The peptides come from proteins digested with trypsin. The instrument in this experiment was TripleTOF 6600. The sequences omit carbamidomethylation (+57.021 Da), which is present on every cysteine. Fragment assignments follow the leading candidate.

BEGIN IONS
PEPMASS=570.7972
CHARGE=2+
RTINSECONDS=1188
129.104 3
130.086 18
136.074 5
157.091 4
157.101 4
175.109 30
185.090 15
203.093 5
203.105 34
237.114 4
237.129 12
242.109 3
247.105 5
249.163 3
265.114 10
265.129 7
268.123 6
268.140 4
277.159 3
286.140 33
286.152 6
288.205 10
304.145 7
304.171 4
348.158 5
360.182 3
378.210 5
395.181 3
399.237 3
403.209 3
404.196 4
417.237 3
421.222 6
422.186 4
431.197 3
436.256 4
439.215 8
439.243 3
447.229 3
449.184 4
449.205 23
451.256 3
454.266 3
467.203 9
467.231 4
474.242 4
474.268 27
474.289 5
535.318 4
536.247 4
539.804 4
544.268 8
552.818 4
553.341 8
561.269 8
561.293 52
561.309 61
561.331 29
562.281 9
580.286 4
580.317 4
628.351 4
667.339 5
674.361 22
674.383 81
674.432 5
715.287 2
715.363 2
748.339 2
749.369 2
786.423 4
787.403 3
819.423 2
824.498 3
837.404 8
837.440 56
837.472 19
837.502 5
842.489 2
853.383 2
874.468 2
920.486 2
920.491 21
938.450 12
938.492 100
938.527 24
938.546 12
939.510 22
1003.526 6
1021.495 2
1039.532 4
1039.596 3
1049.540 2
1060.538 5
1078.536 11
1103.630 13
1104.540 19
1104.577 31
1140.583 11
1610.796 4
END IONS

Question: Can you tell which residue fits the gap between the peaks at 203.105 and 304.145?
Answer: The observed gap, 101.040, agrees with the residue mass of threonine (T), 101.048.

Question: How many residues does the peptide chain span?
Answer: Peptide length = 10 residues.

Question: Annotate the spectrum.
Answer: 136.07 (Imm-Y), 175.11 (a2), 185.09 (b2-H2O), 203.11 (b2), 286.14 (b3-H2O), 288.21 (y2), 304.15 (b3), 399.24 (y3-H2O), 417.24 (y3), 449.21 (b4-H2O), 474.27 (y4), 544.27 (y5-NH3), 561.29 (y5), 562.28 (parent-NH3²⁺), 667.34 (b6), 674.38 (y6), 819.42 (y7-H2O), 837.44 (y7), 853.38 (b8), 920.49 (y8-H2O), 938.49 (y8), 1039.53 (y9), 1140.58 (parent)

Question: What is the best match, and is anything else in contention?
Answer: TTTYISGEIR (0.99)

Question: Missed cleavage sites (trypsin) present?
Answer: None.

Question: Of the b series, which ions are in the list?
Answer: b2, b3, b6 and b8.